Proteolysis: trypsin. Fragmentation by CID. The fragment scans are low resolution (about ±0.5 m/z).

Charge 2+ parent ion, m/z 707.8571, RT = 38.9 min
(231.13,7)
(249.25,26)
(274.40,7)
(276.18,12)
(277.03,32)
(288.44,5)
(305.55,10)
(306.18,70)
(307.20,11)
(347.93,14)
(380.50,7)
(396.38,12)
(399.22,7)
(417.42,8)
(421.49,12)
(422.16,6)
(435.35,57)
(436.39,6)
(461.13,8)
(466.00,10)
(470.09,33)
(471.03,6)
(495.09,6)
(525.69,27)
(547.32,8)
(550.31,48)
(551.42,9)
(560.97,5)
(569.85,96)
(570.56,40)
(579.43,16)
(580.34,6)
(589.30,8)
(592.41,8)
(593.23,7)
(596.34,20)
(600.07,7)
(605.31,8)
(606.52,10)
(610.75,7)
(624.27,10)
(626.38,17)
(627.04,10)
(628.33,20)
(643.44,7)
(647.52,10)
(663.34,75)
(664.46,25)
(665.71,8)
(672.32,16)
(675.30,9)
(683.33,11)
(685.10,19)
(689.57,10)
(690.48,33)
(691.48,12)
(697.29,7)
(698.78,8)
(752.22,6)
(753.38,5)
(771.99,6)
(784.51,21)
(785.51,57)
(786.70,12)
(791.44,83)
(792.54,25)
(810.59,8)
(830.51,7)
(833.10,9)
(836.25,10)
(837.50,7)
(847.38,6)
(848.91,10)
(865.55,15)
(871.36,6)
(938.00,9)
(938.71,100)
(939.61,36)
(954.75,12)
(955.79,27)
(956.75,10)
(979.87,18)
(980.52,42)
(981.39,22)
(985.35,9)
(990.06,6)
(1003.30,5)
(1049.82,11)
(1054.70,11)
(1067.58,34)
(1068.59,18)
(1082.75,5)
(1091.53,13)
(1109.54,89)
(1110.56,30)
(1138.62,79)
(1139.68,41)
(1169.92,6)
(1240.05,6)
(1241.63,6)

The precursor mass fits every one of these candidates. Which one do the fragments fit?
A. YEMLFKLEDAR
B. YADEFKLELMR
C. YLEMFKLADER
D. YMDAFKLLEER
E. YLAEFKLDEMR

Option E: YLAEFKLDEMR. Matches among the b and y ions: 3 for A, 3 for B, 4 for C, 4 for D and 19 for E.

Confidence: 99%
Peak assignments: y9^2+ at 569.85 | b9 at 1109.54 | y6 at 791.44 | y9 at 1138.62 | y5 at 663.34 | y2 at 306.18 | y3 at 435.35 | y4 at 550.31 | b8 at 980.52 | y9 isotope at 1139.68 | y8 at 1067.58 | y7^2+ at 470.09 | b2 at 277.03 | b9 isotope at 1110.56 | a2 at 249.25 | y5 isotope at 664.46 | y6 isotope at 792.54 | b8 isotope at 981.39 | a5 at 596.34 | y8 isotope at 1068.59 | y10^2+ at 626.38 | b7 at 865.55 | b9-18 at 1091.53 | y6^2+ at 396.38 | b5 at 624.27 | y4 isotope at 551.42 | a7 at 837.50 | y3 isotope at 436.39